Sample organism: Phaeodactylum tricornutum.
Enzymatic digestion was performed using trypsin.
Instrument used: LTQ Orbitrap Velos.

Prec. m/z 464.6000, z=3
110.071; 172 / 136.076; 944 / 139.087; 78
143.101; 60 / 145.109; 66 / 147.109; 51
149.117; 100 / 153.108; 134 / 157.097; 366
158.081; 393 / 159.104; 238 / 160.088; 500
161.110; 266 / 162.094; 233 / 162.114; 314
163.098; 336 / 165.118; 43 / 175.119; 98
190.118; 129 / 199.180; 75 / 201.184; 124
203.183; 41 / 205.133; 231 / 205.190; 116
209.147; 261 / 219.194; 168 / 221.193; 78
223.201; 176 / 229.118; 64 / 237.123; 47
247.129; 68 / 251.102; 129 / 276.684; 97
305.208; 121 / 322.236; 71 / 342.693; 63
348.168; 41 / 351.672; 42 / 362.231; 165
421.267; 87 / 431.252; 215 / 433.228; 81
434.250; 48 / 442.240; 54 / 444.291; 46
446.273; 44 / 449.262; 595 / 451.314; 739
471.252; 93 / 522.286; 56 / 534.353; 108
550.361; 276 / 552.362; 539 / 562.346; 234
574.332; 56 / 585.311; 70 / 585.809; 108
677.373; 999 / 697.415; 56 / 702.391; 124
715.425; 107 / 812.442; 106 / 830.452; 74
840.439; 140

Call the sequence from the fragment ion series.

At charge 3+, a precursor m/z of 464.6000 gives a neutral mass of 1390.778 Da.

y series read C-terminus first; origin at water plus a proton (19.018):
y1 451.314: +432.296 = K(+304.21)
y2 552.362: +101.048 = T
y3 715.425: +163.063 = Y
y4 830.452: +115.027 = D
How far from the last y ion to MH+? 561.33 = a gap (could be A + W, after taking off the terminal +304.21, in either order)

b ladder from the N-terminus, baseline proton = 1.007:
b1 362.231: +361.224 = G with the terminal +304.21
b2 449.262: +87.031 = S
b3 562.346: +113.084 = L/I
b4 677.373: +115.027 = D
b5 840.439: +163.066 = Y
How far from the last b ion to MH+ minus water? 533.34 = a gap (could be K(+304.21) + T, in either order)

The matching peptide is (itraq8)-GSIDYTK(itraq8); 1390.792 Da is its calculated mass. Telling L from I takes more than these masses.

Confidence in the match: 90%
Explained peaks: 677.37 = b4, 136.08 = Y immonium, 451.31 = y1, 449.26 = b2, 552.36 = y2, 562.35 = b3, 431.25 = b2-H2O, 362.23 = b1, 840.44 = b5, 305.21 = cleaved tag, 534.35 = a3, 715.43 = y3, 812.44 = y4-H2O, 276.68 = y2++, 421.27 = a2, 830.45 = y4, 229.12 = int(ID), 697.42 = y3-H2O